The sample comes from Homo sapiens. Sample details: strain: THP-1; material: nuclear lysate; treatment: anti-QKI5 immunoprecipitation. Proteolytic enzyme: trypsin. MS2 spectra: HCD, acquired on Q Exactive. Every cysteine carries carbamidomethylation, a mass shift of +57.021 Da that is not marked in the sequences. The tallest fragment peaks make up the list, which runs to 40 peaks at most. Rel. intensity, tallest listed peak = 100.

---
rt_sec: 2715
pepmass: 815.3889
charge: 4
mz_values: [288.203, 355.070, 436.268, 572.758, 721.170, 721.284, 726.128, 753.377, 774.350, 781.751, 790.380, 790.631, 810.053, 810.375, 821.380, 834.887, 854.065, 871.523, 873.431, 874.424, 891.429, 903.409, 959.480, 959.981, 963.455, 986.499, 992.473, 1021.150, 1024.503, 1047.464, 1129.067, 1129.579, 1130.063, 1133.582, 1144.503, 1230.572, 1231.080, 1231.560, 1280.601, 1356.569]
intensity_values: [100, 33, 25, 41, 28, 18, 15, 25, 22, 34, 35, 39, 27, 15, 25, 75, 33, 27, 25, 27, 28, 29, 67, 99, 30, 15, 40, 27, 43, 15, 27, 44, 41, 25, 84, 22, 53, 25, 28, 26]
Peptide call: TPSSDVLVFDYTKHPSKPDPSGECNPDLR
Reliability: good, 90%
Modifications: only the fixed ones; Mass error: -1.0 ppm; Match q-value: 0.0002; Source protein: Histone-binding protein RBBP4 (RBBP4, Q09028); Position in protein: 144-172; Residues whose order the peaks leave open: T1-V6, L7-V8, F9-H14, P15-K17, P18-D19, S21-G22, C24-D27, L28-R29
Annotated peaks: 288.203: y2, 774.350: y6, 903.409: y7, 1047.464: y9, 1144.503: y10, 572.758: y10(2+), 1356.569: y12, 834.887: y15(2+), 1230.572: y21(2+), 891.429: y23(3+), 1231.080: y21(2+) M+1